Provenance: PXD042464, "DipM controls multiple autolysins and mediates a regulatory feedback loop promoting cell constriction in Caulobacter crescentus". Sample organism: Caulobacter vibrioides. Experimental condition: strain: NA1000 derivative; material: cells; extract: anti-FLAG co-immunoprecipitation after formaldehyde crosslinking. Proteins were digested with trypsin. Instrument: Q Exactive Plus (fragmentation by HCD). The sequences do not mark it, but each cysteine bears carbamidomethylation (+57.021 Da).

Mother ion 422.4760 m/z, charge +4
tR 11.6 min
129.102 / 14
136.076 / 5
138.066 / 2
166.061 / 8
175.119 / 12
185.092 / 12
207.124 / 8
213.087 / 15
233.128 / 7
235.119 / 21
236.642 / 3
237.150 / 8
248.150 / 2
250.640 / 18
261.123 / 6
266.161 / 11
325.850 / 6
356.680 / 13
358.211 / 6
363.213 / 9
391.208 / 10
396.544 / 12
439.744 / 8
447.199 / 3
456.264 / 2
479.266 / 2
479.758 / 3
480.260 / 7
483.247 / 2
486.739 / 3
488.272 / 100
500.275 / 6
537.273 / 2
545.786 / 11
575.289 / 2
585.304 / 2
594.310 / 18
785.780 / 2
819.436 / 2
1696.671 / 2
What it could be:
- HKPHPDPYLEAARR, probability 0.99
Modifications: none; Molecular formula: C75H115N25O20; Monoisotopic mass: 1685.8750 Da; Share of listed intensity explained: 86%; Backbone bonds with an ion: 9 of 13; Protein match: Phosphatase/phosphohexomutase family protein (CCNA_02181, A0A0H3C8E9); Measured neutral mass: 1685.875 Da
What each peak is:
Imm-Y: 136.076
y1: 175.119
PD-28 internal: 185.092
PH-28 internal: 207.124
PD internal: 213.087
PY-28 internal: 233.128
PH internal: 235.119
y4^2+: 237.150
b2-18: 248.150
b4^2+: 250.640
PY internal: 261.123
b2: 266.161
y8^3+: 325.850
b6^2+: 356.680
y6^2+: 358.211
b3: 363.213
y10^3+: 396.544
y7^2+: 439.744
PHPD internal: 447.199
y4-17: 456.264
y8-18^2+: 479.266
y8-17^2+: 479.758
b4-17: 483.247
b8^2+: 486.739
y8^2+: 488.272
b4: 500.275
y9-17^2+: 537.273
y9^2+: 545.786
y10^2+: 594.310